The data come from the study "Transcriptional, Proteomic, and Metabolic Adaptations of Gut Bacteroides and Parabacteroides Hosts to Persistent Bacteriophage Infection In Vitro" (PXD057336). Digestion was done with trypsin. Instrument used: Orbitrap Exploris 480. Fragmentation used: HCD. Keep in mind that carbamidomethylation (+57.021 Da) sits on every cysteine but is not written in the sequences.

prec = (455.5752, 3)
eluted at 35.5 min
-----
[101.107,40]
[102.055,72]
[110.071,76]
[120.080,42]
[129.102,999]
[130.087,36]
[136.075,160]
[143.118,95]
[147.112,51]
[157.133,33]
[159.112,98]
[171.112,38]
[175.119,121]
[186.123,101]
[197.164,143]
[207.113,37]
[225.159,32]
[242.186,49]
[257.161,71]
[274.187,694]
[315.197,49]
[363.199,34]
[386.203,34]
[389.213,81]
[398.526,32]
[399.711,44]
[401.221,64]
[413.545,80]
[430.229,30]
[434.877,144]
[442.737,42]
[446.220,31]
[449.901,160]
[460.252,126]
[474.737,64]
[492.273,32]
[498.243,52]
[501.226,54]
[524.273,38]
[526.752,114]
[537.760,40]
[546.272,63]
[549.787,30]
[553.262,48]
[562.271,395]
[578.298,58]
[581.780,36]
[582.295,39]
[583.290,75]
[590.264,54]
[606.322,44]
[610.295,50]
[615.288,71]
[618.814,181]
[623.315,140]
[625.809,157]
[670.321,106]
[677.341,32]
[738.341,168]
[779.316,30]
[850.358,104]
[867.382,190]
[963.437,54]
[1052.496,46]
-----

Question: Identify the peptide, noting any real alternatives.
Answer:
1. KIAGKEDYADVR, probability 99%

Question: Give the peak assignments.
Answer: 101.107 a1, 102.055 Imm-E, 136.075 Imm-Y, 175.119 y1, 186.123 internal GK, 225.159 b2-17, 242.186 b2, 257.161 y2-17, 274.187 y2, 386.203 internal AGKE, 389.213 y3, 449.901 precursor-17^3+, 460.252 y4, 498.243 y8^2+, 526.752 y9^2+, 537.760 b10-17^2+, 546.272 b10^2+, 553.262 y10-18^2+, 562.271 y10^2+, 610.295 y11-17^2+, 618.814 y11^2+, 623.315 y5, 738.341 y6, 850.358 y7-17, 867.382 y7, 1052.496 y9

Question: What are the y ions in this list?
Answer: y1, y2, y3, y4, y5, y6, y7, y8, y9, y10 and y11.

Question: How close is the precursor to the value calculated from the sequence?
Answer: Theory gives m/z 455.5771; the error is then -4.2 ppm.

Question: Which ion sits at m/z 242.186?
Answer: Ion b2 is the peak at m/z 242.186: the first 2 residues (KI), charge 1+.

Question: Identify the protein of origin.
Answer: Trk system potassium uptake protein TrkA (BT_4098, Q8A0C3, Bacteroides thetaiotaomicron), residues 219 to 230 (not unique: other genes encoding it, 4).